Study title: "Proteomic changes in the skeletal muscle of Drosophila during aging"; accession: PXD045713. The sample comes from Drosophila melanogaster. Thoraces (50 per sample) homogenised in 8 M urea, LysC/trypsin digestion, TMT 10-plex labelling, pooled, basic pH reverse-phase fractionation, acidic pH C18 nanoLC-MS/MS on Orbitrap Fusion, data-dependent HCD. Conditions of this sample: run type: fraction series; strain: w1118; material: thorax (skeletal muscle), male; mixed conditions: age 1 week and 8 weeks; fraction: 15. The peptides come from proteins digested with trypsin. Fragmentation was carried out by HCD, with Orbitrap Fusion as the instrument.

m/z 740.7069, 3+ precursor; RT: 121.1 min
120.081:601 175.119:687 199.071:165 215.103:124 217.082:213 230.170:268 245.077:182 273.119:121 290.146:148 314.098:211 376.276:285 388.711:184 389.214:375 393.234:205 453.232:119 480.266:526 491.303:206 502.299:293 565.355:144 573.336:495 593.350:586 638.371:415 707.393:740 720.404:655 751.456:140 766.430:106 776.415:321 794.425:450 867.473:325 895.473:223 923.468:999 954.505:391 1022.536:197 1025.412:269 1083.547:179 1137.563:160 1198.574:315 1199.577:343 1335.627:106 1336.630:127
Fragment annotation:
y1 175.12
y2 290.15
y3 389.21
y4 502.30
y5 573.34
y6 720.40
y7 867.47
y8 954.51
y9 1083.55
y10 1198.57
b1 393.23
b2 480.27
b3 593.35
b4 707.39
b5 794.43
b6 923.47
b7 1022.54
b8 1137.56
y2-NH3 273.12
b5-H2O 776.42
b10-H2O 1335.63
a3 565.36
a5 766.43
a6 895.47
int. SE-H2O 199.07
int. VD 215.10
int. SE 217.08
int. DE 245.08
imm(F) 120.08
intact tag 230.17
y10 M+1 1199.58
b10-H2O M+1 1336.63
What it could be:
* [TMT6plex]-YSINSEVDESFFAIVDR (0.99)
Modified residues: a TMT 6/10/11-plex tag on the N-terminus
Monoisotopic mass: 2219.0949 Da
Backbone bonds with an ion: 16 of 16
Protein's organism: Drosophila melanogaster
Neutral mass: 2219.099 Da
Order taken from the database: none